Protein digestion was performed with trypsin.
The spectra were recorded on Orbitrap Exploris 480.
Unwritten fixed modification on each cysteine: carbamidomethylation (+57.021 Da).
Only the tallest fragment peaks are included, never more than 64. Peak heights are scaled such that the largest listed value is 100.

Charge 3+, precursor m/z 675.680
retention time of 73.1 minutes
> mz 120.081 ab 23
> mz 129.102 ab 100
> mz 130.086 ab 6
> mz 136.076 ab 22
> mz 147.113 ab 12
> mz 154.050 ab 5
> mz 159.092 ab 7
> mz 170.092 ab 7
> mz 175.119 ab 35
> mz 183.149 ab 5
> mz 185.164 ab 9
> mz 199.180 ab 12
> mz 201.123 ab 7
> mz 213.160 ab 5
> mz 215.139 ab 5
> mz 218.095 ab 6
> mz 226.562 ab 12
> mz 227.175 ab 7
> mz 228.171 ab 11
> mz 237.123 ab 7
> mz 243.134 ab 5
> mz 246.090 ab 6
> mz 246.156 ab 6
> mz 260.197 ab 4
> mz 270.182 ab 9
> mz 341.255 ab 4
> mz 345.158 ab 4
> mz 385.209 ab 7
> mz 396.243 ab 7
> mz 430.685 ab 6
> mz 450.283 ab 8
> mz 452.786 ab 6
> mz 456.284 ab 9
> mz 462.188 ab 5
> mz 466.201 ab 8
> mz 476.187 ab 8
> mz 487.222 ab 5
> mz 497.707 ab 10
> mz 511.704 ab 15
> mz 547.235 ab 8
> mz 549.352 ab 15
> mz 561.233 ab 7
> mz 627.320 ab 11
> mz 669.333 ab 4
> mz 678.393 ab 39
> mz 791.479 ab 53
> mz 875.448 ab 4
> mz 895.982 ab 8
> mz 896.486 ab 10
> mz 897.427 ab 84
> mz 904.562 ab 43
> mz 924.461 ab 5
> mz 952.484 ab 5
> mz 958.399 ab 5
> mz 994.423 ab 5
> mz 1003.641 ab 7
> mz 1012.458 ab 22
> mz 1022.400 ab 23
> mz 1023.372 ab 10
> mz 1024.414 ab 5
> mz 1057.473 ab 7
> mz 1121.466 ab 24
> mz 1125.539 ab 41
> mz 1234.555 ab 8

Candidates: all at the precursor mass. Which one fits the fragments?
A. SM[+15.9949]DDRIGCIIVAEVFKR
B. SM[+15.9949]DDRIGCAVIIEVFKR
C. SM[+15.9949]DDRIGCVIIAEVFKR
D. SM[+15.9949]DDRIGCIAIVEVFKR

Final answer: B, SM[+15.9949]DDRIGCAVIIEVFKR.

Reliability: 99%
Interpreted peaks:
  791.479 y6
  904.562 y7
  678.393 y5
  175.119 y1
  1121.466 b10
  120.081 imm(F)
  1022.400 b9
  511.704 b9++
  549.352 y4
  896.486 y15++ isotope
  476.187 b8++
  1234.555 b11
  895.982 y15++
  450.283 y3
  1003.641 y8
  1057.473 b10-CH4SO
  561.233 b10++
  396.243 y6++
  452.786 y7++
  958.399 b9-CH4SO